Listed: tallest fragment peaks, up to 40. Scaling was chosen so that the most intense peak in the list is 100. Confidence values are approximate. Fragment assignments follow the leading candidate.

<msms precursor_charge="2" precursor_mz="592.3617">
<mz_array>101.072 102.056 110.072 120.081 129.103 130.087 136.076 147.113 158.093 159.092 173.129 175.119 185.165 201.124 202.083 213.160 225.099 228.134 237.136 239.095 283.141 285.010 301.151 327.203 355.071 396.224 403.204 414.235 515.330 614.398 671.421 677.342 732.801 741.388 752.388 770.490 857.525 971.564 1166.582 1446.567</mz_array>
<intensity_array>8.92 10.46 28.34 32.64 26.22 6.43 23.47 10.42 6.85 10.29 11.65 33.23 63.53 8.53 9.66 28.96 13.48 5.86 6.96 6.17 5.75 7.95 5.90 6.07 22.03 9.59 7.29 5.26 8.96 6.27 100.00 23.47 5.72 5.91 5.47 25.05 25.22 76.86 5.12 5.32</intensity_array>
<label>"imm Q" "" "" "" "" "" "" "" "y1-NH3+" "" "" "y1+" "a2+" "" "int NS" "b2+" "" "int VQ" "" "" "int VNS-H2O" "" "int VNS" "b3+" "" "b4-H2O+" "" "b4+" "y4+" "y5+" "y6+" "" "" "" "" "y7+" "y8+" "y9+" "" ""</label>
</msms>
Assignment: LVNSVGVQVLR (99%)
Intensity explained: 60% | Cleavages seen: 7 of 10 | From protein: Phospholipid-transporting ATPase, putative (Tb11.52.0018, Q382N5) | Position in protein: 114-124 | Observed mass: 1182.709 Da | Stretches of unproven order: L1-V2, Q8-L10

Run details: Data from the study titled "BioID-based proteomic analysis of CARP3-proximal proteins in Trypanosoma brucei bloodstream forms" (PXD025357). The specimen is from Trypanosoma brucei. Sample conditions: material: cells; time: bloodstream form. Proteolysis was carried out with trypsin. The instrument was Q Exactive. The software merged each recognised isotope cluster into one peak at charge 1.